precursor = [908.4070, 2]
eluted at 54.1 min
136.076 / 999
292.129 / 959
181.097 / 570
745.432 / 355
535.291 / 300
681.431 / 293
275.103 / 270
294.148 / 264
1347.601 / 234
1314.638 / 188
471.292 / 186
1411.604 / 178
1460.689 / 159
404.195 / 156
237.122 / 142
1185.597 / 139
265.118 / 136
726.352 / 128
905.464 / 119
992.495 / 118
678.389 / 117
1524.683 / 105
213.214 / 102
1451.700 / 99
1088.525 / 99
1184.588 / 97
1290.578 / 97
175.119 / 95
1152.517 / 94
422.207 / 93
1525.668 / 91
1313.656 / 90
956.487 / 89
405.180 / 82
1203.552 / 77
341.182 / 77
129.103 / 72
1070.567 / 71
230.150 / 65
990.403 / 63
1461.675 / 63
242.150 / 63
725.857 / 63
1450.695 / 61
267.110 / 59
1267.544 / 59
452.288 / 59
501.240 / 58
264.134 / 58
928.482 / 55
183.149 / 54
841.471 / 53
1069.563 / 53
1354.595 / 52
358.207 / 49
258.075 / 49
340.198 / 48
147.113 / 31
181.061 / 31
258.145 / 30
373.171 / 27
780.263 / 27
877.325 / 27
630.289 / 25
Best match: YQLGSDC[+57.0215]SC[+57.0215]PILQM[+15.9949]K
Probability correct: 99%
Calculated mass: 1814.8001 Da | Share of listed intensity explained: 66% | Cleavages seen: 12 of 14 | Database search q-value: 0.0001 | Measured neutral mass: 1814.799 Da | Stretches of unproven order: Y1-Q2, P10-I11
Interpreted peaks: 147.113 is y(1) | 294.148 is y(2) | 422.207 is y(3) | 535.291 is y(4) | 745.432 is y(6) | 905.464 is y(7) | 992.495 is y(8) | 1152.517 is y(9) | 1267.544 is y(10) | 1354.595 is y(11) | 1411.604 is y(12) | 1524.683 is y(13) | 292.129 is b(2) | 129.103 is y(1)-H2O | 230.150 is y(2)-CH4SO | 358.207 is y(3)-CH4SO | 404.195 is y(3)-H2O | 405.180 is y(3)-NH3 | 471.292 is y(4)-CH4SO | 681.431 is y(6)-CH4SO | 1088.525 is y(9)-CH4SO | 1203.552 is y(10)-CH4SO | 1290.578 is y(11)-CH4SO | 1347.601 is y(12)-CH4SO | 1460.689 is y(13)-CH4SO | 275.103 is b(2)-NH3 | 264.134 is a(2) | 242.150 is int QL | 258.145 is int LGS | 373.171 is int LGSD | 452.288 is int PILQ | 136.076 is Imm-Y

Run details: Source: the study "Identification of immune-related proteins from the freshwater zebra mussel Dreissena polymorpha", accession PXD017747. Source species: Dreissena polymorpha. The digesting enzyme was trypsin. The mass spectrometer used for acquisition was Q Exactive HF.